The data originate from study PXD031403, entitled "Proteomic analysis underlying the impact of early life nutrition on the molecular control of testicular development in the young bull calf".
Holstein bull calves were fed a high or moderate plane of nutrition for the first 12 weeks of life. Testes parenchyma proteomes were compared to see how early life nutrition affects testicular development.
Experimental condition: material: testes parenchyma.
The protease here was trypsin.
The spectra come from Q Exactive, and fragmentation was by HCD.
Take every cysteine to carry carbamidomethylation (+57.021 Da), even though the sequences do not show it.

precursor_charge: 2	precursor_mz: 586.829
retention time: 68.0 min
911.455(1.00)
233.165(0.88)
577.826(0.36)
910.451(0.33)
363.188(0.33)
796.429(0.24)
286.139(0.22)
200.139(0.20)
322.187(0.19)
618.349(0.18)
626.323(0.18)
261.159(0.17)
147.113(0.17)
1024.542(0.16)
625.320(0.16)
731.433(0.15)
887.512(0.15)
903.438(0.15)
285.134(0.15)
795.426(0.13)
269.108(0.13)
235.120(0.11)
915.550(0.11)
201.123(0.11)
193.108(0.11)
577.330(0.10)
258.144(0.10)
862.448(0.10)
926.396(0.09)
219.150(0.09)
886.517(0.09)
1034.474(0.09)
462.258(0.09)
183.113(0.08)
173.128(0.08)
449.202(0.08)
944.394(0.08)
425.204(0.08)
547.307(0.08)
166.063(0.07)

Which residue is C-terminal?
K = lysine.

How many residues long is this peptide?
It has 11 residues.

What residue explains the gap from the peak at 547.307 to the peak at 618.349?
The gap is 71.042, which matches alanine (A), residue mass 71.037.

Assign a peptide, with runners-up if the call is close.
QEALLAAISEK, probability 99%

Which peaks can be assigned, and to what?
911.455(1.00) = ?
233.165(0.88) = ?
577.826(0.36) = p-H2O(2+)
910.451(0.33) = ?
363.188(0.33) = y_3
796.429(0.24) = ?
286.139(0.22) = ?
200.139(0.20) = ?
322.187(0.19) = ?
618.349(0.18) = y_6
626.323(0.18) = ?
261.159(0.17) = ?
147.113(0.17) = y_1
1024.542(0.16) = ?
625.320(0.16) = ?
731.433(0.15) = y_7
887.512(0.15) = ?
903.438(0.15) = ?
285.134(0.15) = ?
795.426(0.13) = ?
269.108(0.13) = ?
235.120(0.11) = ?
915.550(0.11) = y_9
201.123(0.11) = ?
193.108(0.11) = ?
577.330(0.10) = ?
258.144(0.10) = y_2-H2O
862.448(0.10) = ?
926.396(0.09) = ?
219.150(0.09) = ?
886.517(0.09) = ?
1034.474(0.09) = ?
462.258(0.09) = ?
183.113(0.08) = ?
173.128(0.08) = ?
449.202(0.08) = ?
944.394(0.08) = ?
425.204(0.08) = b_4-NH3
547.307(0.08) = y_5
166.063(0.07) = ?

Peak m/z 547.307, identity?
Peak m/z 547.307 -> y_5: the last 5 residues (AISEK), charge 1+.

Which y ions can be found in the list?
y1, y3, y5, y6, y7 and y9.

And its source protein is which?
ELKS/RAB6-interacting/CAST family member 1 (ERC1, A0A3Q1NKD1), residues 932 to 942 (not unique: other genes encoding it, 1).

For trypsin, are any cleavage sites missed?
None were missed.